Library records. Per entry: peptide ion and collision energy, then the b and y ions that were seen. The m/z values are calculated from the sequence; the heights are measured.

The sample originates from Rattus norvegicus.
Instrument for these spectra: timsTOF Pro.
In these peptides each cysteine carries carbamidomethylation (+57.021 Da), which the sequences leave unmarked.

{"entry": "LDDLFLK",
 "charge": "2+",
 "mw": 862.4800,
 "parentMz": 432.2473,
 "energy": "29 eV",
 "mzs": [260.197, 344.145, 407.265, 457.229, 520.349, 635.376, 750.403],
 "intensities": [55, 100, 39, 34, 36, 86, 100],
 "ann": ["y2", "b3", "y3", "b4", "y4", "y5", "y6"]}

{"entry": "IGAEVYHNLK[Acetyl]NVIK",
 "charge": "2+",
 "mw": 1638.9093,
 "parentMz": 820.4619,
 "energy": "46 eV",
 "mzs": [242.150, 260.197, 359.265, 371.193, 470.261, 473.308, 633.324, 643.414, 756.498, 770.383, 870.541, 884.426, 997.510, 1007.600, 1167.616, 1170.663, 1269.731, 1281.659, 1380.727, 1398.774, 1469.811, 1493.811],
 "intensities": [24, 38, 20, 67, 28, 32, 19, 58, 41, 38, 100, 76, 39, 50, 25, 64, 12, 17, 19, 20, 4, 17],
 "ann": ["b3", "y2", "y3", "b4", "b5", "y4", "b6", "y5", "y6", "b7", "y7", "b8", "b9", "y8", "b10", "y9", "y10", "b11", "b12", "y11", "y12", "b13"]}

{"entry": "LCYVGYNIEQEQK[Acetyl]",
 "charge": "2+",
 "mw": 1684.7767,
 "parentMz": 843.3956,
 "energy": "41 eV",
 "mzs": [274.122, 317.182, 437.185, 446.225, 536.254, 574.283, 593.275, 703.326, 756.339, 816.410, 870.381, 930.453, 983.466, 1093.516, 1112.508, 1150.537, 1369.609, 1412.669],
 "intensities": [45, 90, 94, 59, 74, 61, 61, 100, 96, 34, 48, 44, 82, 28, 41, 18, 26, 43],
 "ann": ["b2", "y2", "b3", "y3", "b4", "y4", "b5", "y5", "b6", "y6", "b7", "y7", "b8", "y8", "b9", "y9", "b11", "y11"]}

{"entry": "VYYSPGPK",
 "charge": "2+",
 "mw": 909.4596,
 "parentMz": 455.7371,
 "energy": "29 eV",
 "mzs": [244.166, 301.187, 398.240, 426.202, 485.272, 513.234, 610.287, 648.335, 764.361, 811.398],
 "intensities": [100, 80, 65, 71, 32, 38, 38, 99, 58, 79],
 "ann": ["y2", "y3", "y4", "b3", "y5", "b4", "b5", "y6", "b7", "y7"]}